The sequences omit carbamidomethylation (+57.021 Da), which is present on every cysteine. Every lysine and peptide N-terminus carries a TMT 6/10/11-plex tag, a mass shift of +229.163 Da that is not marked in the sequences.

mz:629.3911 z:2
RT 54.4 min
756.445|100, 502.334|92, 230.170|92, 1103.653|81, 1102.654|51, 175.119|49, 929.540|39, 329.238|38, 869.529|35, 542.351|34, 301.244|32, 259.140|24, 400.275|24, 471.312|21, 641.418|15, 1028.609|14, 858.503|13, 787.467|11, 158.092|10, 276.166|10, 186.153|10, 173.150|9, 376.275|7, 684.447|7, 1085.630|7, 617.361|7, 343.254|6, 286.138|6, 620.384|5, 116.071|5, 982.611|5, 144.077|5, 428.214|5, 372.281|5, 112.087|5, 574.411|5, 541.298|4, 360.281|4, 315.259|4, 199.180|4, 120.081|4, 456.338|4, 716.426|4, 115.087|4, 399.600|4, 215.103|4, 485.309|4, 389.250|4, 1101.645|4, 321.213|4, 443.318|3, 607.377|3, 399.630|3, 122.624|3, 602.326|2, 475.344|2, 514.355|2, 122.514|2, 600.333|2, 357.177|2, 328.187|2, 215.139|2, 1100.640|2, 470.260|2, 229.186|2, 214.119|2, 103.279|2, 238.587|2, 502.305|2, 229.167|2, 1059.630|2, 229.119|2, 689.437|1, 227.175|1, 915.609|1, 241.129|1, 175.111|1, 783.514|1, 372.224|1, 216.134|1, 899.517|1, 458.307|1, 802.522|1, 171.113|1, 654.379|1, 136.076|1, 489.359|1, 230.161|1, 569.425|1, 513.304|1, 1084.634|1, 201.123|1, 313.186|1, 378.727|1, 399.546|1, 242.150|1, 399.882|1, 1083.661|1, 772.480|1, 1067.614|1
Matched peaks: y1 +R (175.119) | y2 +T (276.166) | y3 +I (389.250) | y4 +L (502.334) | y5 +D (617.361) | y6 +V (716.426) | y7 +A (787.467) | y8 +A (858.503) | y9 +A (929.540) | b1 +V (329.238) | b2 +A (400.275) | b3 +A (471.312) | b4 +A (542.351) | b5 +V (641.418) | b6 +D (756.445) | b7 +L (869.529) | b8 +I (982.611) | b9 +T (1083.661) | y1-NH3 (158.092) | y2-NH3 (259.140) | y3-NH3 (372.224) | y4-NH3 (485.309) | y5-NH3 (600.333) | a1 (301.244) | a2 (372.281) | a3 (443.318) | a4 (514.355) | precursor-H2O^2 (620.384) | internal-AV (171.113) | internal-LI-CO (199.180) | internal-DL-CO (201.123) | internal-AAA (214.119) | internal-VD (215.103) | internal-IT (215.139) | internal-LI (227.175) | internal-DL (229.119) | internal-AAV (242.150) | internal-AVD (286.138) | internal-AAAV (313.186) | internal-VDL (328.187) | internal-AAVD (357.177) | imm R-NH3 (112.087) | tag ion (230.170)
Peptide: VAAAVDLITR
Reliability: 0.99
Alternative assignments: n/a
Mods: only the fixed ones
Molecular formula: C53[13C]4H101N14[15N]O16
Monoisotopic mass: 1256.7655 Da
Error: +1.7 ppm
Neutral mass: 1256.768 Da
Stretches of unproven order: none

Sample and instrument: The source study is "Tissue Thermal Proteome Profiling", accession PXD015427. Sampled organism(s): Rattus norvegicus. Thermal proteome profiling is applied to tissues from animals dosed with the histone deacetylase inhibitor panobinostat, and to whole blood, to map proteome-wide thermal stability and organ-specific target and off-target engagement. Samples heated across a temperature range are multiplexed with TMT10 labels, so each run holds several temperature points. Enzymatic digestion was performed using trypsin. MS2 spectra: HCD, acquired on Q Exactive.